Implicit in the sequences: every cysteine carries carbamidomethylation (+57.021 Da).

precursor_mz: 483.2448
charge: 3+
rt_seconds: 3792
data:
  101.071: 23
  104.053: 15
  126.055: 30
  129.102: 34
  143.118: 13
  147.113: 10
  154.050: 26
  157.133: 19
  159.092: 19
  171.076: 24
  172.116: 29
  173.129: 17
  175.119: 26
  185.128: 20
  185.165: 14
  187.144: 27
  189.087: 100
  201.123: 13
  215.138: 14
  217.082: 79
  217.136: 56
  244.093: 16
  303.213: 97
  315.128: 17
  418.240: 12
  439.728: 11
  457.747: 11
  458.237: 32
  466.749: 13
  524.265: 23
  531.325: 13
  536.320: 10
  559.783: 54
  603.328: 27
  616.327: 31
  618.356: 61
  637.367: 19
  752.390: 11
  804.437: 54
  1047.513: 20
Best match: SEIADQWSLDKR, very strong, 99%
Elemental formula: C62H98N18O22 | Calculated mass: 1446.7103 Da | Share of listed intensity explained: 67% | Bonds covered: 10 of 11 | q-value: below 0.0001 | Protein match: Glycerol kinase (glpK, A0ABM5LU50) | Position in protein: 457-468 | Species: Bacillus atrophaeus | Order not fixed by the main ion series: S1-E2
Peak identities:
mz,ion
101.071,immonium Q
157.133,int IA-28
159.092,immonium W
173.129,int SL-28
175.119,y1
185.128,int IA
189.087,a2
201.123,int SL
217.082,b2
244.093,int DQ
303.213,y2
315.128,int ADQ
418.240,y3
457.747,y7-18^2+
458.237,y7-17^2+
466.749,y7^2+
524.265,y8^2+
531.325,y4
559.783,y9^2+
616.327,y10^2+
618.356,y5
804.437,y6
1047.513,y8

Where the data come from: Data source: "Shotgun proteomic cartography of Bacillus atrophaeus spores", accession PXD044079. Organism of origin: Bacillus atrophaeus ATCC 9372. The sample: strain: ATCC 9372; material: spores; extract: SDS-PAGE single band, trypsin digest. The sample was digested using trypsin. Data were collected on Q Exactive HF.